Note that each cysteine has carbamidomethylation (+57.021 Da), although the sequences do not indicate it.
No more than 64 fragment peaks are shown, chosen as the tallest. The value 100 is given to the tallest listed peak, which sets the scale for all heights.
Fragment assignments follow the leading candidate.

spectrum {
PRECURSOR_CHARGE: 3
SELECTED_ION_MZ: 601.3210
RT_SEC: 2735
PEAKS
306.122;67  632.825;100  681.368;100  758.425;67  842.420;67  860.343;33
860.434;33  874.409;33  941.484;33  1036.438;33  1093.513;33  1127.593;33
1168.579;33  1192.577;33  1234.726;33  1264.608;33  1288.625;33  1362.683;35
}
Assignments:
632.825 y11++
681.368 y12++
842.420 y7+
941.484 y8+
1168.579 b11+
1264.608 y11+
Candidates, best first:
1. MLPVPPPEVHASMQLR | 90%
Chemical formula: C80H132N22O21S2
Theoretical neutral mass: 1800.9379 Da
Precursor error: +1.8 ppm
Intensity explained: 44%
Bonds covered: 5 of 15
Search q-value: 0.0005

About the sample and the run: The peptides result from digestion with trypsin.